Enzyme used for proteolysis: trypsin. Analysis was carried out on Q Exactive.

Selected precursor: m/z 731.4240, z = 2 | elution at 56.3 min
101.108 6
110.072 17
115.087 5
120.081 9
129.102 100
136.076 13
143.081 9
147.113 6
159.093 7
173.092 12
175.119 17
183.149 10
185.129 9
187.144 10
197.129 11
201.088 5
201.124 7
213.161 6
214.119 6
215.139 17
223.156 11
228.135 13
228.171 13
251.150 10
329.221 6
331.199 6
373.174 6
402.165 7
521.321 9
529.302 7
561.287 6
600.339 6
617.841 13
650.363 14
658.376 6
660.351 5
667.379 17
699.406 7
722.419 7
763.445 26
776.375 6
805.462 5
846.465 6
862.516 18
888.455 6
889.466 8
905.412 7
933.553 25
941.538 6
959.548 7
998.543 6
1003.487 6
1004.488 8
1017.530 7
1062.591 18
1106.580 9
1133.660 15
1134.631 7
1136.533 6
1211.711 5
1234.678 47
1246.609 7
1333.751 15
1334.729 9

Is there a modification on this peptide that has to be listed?
No reportable modification.

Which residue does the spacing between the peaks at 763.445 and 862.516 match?
Observed 99.071, residue mass 99.068, matched to valine (V).

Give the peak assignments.
101.108 [a1]; 120.081 [imm F]; 129.102 [y1-H2O]; 147.113 [y1]; 228.171 [b2]; 329.221 [b3]; 373.174 [int TAEA]; 521.321 [y4]; 529.302 [b5]; 600.339 [b6]; 617.841 [y11++]; 650.363 [y5]; 658.376 [b12++]; 667.379 [y12++]; 699.406 [b7]; 722.419 [parent-H2O++]; 763.445 [y6]; 862.516 [y7]; 933.553 [y8]; 941.538 [b9]; 1062.591 [y9]; 1234.678 [y11]; 1333.751 [y12]

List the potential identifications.
1. KVTAEAVIEAFRK 0.99
Probably co-isolated: AAATEQLDVWAER (2+, m/z 730.36): 143.081 [b2]; 175.119 [y1]; 214.119 [b3]; 660.351 [y5]; 888.455 [y7]; 1246.609 [y10]